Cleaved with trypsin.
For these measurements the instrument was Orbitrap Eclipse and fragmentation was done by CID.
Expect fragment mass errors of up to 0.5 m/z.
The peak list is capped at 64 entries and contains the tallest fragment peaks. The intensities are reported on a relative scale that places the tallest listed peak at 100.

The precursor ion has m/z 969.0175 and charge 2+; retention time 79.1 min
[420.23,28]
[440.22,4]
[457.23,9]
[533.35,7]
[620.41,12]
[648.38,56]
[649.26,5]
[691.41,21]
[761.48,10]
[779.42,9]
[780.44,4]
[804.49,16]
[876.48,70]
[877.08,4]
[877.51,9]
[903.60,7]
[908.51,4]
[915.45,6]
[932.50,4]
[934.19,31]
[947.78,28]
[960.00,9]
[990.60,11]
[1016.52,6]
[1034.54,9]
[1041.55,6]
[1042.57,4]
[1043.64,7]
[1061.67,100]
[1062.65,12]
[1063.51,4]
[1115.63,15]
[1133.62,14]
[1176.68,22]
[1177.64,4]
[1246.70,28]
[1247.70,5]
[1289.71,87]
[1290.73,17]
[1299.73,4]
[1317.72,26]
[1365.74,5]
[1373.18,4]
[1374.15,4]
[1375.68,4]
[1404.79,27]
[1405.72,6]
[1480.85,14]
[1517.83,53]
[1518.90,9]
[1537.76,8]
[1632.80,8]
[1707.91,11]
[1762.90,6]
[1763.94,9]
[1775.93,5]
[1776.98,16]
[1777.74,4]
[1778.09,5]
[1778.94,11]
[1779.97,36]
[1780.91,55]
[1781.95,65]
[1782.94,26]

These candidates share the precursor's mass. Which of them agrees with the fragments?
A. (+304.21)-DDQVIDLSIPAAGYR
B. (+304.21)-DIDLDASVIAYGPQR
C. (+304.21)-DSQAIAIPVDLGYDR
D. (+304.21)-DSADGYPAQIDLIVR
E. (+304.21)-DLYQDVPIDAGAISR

B, i.e. (+304.21)-DIDLDASVIAYGPQR. Counting the matched b and y ions gives 6 for A, 24 for B, 4 for C, 3 for D and 5 for E.

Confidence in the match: 0.99
Assignments: {"b1+": 420.23, "y4-NH3+": 440.22, "y4+": 457.23, "b2+": 533.35, "a3+ or y5+": 620.41, "b3+": 648.38, "b3+ isotope": 649.26, "y6+": 691.41, "b4+": 761.48, "y7+": 804.49, "b5+": 876.48, "y8+": 903.60, "precursor-H2O++": 960.00, "y9+": 990.60, "b7-H2O+": 1016.52, "b7+": 1034.54, "y10-H2O+": 1043.64, "y10+": 1061.67, "y10+ isotope": 1062.65, "b8-H2O+": 1115.63, "b8+": 1133.62, "y11+": 1176.68, "y11+ isotope": 1177.64, "b9+": 1246.70, "b9+ isotope": 1247.70, "y12+": 1289.71, "y12+ isotope": 1290.73, "b10-H2O+": 1299.73, "b10+": 1317.72, "y13+": 1404.79, "y13+ isotope": 1405.72, "b11+": 1480.85, "y14+": 1517.83, "y14+ isotope": 1518.90, "b12+": 1537.76, "b14+": 1762.90}